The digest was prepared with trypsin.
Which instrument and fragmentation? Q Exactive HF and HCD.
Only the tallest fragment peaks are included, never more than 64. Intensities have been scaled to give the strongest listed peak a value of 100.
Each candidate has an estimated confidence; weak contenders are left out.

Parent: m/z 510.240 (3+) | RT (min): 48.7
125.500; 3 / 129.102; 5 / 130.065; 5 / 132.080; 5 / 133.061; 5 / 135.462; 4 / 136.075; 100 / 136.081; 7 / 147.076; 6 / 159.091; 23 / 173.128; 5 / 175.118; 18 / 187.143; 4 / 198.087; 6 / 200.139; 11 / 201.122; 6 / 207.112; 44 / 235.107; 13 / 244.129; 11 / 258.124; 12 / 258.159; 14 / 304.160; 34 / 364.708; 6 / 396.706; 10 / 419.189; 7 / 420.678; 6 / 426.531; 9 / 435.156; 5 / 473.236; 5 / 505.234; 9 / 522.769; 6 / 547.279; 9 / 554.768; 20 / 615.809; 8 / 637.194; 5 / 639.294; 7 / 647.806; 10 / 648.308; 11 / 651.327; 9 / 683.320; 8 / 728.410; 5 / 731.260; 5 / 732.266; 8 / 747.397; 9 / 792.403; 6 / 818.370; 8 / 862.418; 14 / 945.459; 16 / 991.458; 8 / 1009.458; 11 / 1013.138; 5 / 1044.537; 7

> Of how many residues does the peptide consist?
A total of 12 residues.

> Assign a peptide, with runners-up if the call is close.
YAWVM[Oxidation]DSIKDER
Confidence: very strong, 99%

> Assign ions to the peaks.
136.075 = Imm-Y, 159.091 = Imm-W, 173.128 = internal SI-CO, 175.118 = y_1+, 201.122 = internal SI, 207.112 = a_2+, 235.107 = b_2+, 244.129 = internal KD, 258.124 = internal AW, 304.160 = y_2+, 419.189 = y_3+, 473.236 = y_8-CH4SO++, 505.234 = y_8++, 522.769 = y_9-CH4SO++, 547.279 = y_4+, 554.768 = y_9++, 615.809 = y_10-CH4SO++, 639.294 = y_10-NH3++, 647.806 = y_10++, 648.308 = y_10++ isotope, 651.327 = y_11-CH4SO++, 683.320 = y_11++, 747.397 = y_6+, 862.418 = y_7+, 945.459 = y_8-CH4SO+, 991.458 = y_8-H2O+, 1009.458 = y_8+

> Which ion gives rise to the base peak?
The peak at m/z 136.075 is assigned to Imm-Y, which represents the immonium ion of tyrosine.